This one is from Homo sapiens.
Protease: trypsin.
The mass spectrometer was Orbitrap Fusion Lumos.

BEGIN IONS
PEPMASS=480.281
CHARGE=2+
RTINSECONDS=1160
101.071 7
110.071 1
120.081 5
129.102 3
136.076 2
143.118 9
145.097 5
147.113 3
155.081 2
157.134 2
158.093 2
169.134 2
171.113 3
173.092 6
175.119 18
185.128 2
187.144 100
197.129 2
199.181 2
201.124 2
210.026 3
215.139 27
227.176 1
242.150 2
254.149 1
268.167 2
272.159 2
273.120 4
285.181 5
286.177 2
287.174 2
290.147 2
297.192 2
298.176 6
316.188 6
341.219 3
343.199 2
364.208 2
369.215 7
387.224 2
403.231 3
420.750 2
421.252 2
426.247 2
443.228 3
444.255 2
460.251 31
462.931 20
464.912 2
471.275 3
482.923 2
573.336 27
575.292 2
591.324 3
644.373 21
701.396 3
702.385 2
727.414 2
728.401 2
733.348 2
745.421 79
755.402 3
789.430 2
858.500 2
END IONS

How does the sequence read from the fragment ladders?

Since the precursor at m/z 480.281 has charge 2+, its neutral mass is 958.547 Da.

y ions: C-terminus first, starting mass water plus a proton (19.018):
y1 175.119: +156.101 = R
y2 290.147: +115.028 = D
y3 403.231: +113.084 = L/I
y4 460.251: +57.020 = G
y5 573.336: +113.085 = L/I
y6 644.373: +71.037 = A
y7 745.421: +101.048 = T
y8 858.500: +113.079 = L/I
Remainder from the last y ion to MH+: 101.05 = T

b ions: N-terminus first, starting mass one proton (1.007):
b2 215.139: +214.132 = possibly L/I + T (order not shown)
b3 316.188: +101.049 = T
b4 387.224: +71.036 = A

The matched sequence, TLTALGLDR, has a theoretical mass of 958.545 Da. Note that the steps do not separate L from I.

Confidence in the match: firm, 99%
Peak annotations:
* 187.144 = a2
* 745.421 = y7
* 460.251 = y4
* 215.139 = b2
* 573.336 = y5
* 644.373 = y6
* 175.119 = y1
* 143.118 = int. LG-28
* 369.215 = b4-18
* 173.092 = int. TA
* 298.176 = b3-18
* 316.188 = b3
* 145.097 = int. TA-28
* 273.120 = y2-17
* 171.113 = int. LG
* 403.231 = y3
* 471.275 = precursor-18^2
* 443.228 = y4-17
* 197.129 = b2-18
* 421.252 = y8-18^2 iso1
* 158.093 = y1-17
* 387.224 = b4
* 242.150 = int. ALG
* 364.208 = y7-18^2
* 420.750 = y8-18^2
* 290.147 = y2
* 727.414 = y7-18
* 287.174 = y5^2
* 728.401 = y7-17
* 286.177 = int. LTA
* 268.167 = int. LTA-18
* 157.134 = int. AL-28
* 185.128 = int. AL
* 343.199 = int. TALG
* 155.081 = int. TA-18
* 858.500 = y8